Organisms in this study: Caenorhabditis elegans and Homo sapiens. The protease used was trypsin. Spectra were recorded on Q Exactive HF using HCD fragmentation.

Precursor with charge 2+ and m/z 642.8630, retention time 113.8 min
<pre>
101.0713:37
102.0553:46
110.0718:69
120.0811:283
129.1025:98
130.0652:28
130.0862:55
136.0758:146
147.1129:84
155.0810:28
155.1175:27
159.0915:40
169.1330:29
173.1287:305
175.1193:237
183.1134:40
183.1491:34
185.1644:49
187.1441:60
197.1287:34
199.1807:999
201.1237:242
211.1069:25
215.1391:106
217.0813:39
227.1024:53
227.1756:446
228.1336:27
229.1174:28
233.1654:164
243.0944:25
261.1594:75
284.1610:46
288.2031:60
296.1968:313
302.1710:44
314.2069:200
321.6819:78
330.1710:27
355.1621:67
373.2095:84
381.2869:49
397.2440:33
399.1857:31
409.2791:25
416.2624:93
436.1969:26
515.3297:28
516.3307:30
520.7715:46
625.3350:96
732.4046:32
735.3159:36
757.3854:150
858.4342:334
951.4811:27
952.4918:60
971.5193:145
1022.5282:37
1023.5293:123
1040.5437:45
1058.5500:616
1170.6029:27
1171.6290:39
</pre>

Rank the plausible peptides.
LLSLTDPEQLR, probability 99%

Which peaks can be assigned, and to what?
175.1193 is y1 | 288.2031 is y2 | 416.2624 is y3 | 321.6819 is y5 2+ | 757.3854 is y6 | 858.4342 is y7 | 971.5193 is y8 | 1058.5500 is y9 | 1171.6290 is y10 | 227.1756 is b2 | 314.2069 is b3 | 625.3350 is y5-NH3 | 1040.5437 is y9-H2O | 520.7715 is y9-H2O 2+ | 296.1968 is b3-H2O | 409.2791 is b4-H2O | 199.1807 is a2 | 173.1287 is int(LS-CO) | 183.1134 is int(LS-H2O) | 187.1441 is int(LT-CO) | 197.1287 is int(LT-H2O) | 201.1237 is int(LS) | 215.1391 is int(LT) | 217.0813 is int(TD) | 227.1024 is int(PE) | 284.1610 is int(SLT-H2O) | 302.1710 is int(SLT) | 355.1621 is int(PEQ) | 101.0713 is imm Q | 102.0553 is imm E

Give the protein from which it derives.
Endoplasmin homolog (enpl-1, Q22235, Caenorhabditis elegans), residues 105 to 115.

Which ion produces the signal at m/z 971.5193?
Assignment for m/z 971.5193: y8, i.e. the last 8 residues (LTDPEQLR), charge 1+.

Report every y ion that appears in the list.
y1, y2, y3, y5, y6, y7, y8, y9 and y10.

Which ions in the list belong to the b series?
b2 and b3.